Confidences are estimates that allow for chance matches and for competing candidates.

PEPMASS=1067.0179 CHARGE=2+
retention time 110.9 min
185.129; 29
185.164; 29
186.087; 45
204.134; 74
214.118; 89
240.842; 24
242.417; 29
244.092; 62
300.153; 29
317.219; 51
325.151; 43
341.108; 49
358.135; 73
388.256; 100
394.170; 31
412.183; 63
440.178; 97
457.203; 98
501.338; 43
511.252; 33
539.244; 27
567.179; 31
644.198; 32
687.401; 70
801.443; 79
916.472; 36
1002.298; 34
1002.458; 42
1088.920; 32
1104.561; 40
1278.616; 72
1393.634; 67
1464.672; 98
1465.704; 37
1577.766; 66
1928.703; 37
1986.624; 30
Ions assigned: 185.129 int(LA), 186.087 int(NA), 204.134 y2+, 214.118 b2+, 244.092 int(AGD), 300.153 int(LAD), 317.219 y3+, 325.151 b4-NH3+, 358.135 int(NAGD), 388.256 y4+, 440.178 b5-NH3+, 457.203 b5+, 501.338 y5+, 539.244 b6-NH3+, 687.401 y7+, 801.443 y8+, 916.472 y9+, 1104.561 y11+, 1278.616 y13+, 1393.634 y14+, 1464.672 y15+, 1577.766 y16+
Top hit: VNAGDVLADSSSTDNGELALGK
Estimated confidence: almost certain, 99%
Modified residues: none | Elemental formula: C87H145N25O37 | Mass error: -1.0 ppm | Intensity explained: 72% | Species: Chlorobaculum tepidum

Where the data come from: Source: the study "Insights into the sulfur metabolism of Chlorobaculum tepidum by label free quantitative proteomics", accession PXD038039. The biological source of the sample is Chlorobaculum tepidum TLS. Sample details: material: whole cell lysate; time: 20 hours post incubation. Digestion was done with trypsin. Dissociation method: HCD.